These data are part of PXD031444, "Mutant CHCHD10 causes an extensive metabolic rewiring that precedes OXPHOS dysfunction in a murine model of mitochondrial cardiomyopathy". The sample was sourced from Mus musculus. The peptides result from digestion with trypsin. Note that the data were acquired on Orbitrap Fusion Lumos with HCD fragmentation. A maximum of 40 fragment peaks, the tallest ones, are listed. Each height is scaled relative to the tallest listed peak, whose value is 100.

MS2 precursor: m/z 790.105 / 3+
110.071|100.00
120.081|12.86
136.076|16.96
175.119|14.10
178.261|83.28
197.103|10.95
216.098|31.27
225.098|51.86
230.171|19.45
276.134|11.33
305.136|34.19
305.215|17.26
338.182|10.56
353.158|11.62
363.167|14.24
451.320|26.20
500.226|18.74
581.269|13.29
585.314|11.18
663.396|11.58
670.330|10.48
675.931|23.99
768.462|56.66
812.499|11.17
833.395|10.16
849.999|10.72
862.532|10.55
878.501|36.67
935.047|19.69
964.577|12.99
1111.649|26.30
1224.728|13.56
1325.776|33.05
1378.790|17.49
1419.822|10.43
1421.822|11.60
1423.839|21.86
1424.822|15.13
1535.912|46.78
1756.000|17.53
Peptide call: HSQFIGYPITLFVEK(+304.21)ER - 99%
Mods: a TMTpro tag on K15 | Elemental formula: C105[13C]7H171N25[15N]2O29 | Calculated monoisotopic mass: 2367.2912 Da | Share of listed intensity explained: 67% | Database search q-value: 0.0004 | Protein match: Heat shock protein HSP 90-alpha (Hsp90aa1, P07901) | Location: 210-226 | Species: Mus musculus | Measured neutral mass: 2367.293 Da
Peaks accounted for: {"175.119": "y1", "964.577": "y5", "1111.649": "y6", "1224.728": "y7", "1325.776": "y8", "663.396": "y8^2", "1535.912": "y10", "768.462": "y10^2", "849.999": "y11^2", "1756.000": "y12", "878.501": "y12^2", "935.047": "y13^2", "225.098": "b2", "353.158": "b3", "500.226": "b4", "670.330": "b6", "833.395": "b7", "1421.822": "y9-17", "197.103": "a2", "216.098": "int SQ", "276.134": "int QF", "363.167": "int SQF", "110.071": "imm H", "120.081": "imm F", "136.076": "imm Y", "305.215": "whole tag"}